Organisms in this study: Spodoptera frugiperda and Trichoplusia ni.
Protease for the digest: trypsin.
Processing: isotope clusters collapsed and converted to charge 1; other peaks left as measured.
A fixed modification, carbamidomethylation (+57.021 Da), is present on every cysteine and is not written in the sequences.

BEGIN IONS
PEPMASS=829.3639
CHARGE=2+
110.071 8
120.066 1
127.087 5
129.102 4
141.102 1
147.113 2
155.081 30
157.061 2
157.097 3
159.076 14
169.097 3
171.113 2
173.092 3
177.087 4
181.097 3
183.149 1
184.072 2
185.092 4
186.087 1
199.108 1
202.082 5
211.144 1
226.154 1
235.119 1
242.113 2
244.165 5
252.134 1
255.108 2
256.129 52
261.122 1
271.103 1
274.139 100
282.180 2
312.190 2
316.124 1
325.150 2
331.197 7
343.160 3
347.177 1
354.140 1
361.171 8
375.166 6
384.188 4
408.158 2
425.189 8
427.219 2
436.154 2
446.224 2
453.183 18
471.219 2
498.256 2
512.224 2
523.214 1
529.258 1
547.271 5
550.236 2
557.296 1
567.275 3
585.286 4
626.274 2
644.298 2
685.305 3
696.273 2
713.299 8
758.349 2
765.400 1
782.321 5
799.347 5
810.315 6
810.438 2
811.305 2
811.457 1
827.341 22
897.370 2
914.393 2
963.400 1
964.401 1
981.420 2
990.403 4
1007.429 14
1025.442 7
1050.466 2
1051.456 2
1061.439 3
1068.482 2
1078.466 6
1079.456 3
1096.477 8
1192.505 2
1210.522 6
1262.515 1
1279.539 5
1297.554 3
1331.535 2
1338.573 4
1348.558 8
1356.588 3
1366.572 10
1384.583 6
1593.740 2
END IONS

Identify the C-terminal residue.
Threonine, symbol T.

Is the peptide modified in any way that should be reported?
The answer is no.

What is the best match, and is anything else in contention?
NSNHPYNPTANSSPGT (confidence 0.99)

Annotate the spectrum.
274.14 is y3; 256.13 is y3-H2O; 155.08 is internal-PG; 827.34 is b7; 453.18 is b4; 1007.43 is b9-H2O; 159.08 is y2-H2O; 1366.57 is b13-H2O; 713.30 is b6; 361.17 is y4; 425.19 is a4; 110.07 is imm(H); 1096.48 is b10; 1025.44 is b9; 1210.52 is b11; 375.17 is internal-PYN; 1384.58 is b13; 1078.47 is b10-H2O; 810.32 is b7-NH3; 202.08 is b2; 1279.54 is b12-H2O; 127.09 is internal-PG-CO; 799.35 is a7; 177.09 is y2; 185.09 is internal-SP; 384.19 is internal-NPTA; 343.16 is y4-H2O; 181.10 is internal-PT-H2O; 1356.59 is a13; 685.31 is a6; 157.10 is internal-SP-CO; 1079.46 is b10-NH3; 1297.55 is b12; 173.09 is internal-TA; 242.11 is internal-SPG; 1192.51 is b11-H2O; 696.27 is b6-NH3; 171.11 is internal-PT-CO; 184.07 is b2-H2O; 436.15 is b4-NH3; 550.24 is b5; 471.22 is internal-PTANS; 1068.48 is a10; 512.22 is internal-NHPY; 186.09 is internal-AN; 235.12 is internal-HP; 120.07 is y1; 199.11 is internal-PT; 261.12 is internal-PY; 316.12 is b3

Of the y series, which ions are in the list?
y1, y2, y3 and y4.

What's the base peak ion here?
m/z 274.139 is labelled y3, which refers to the last 3 residues (PGT), charge 1+.

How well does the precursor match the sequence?
Taking 829.3637 as the calculated m/z, the error equals +0.3 ppm.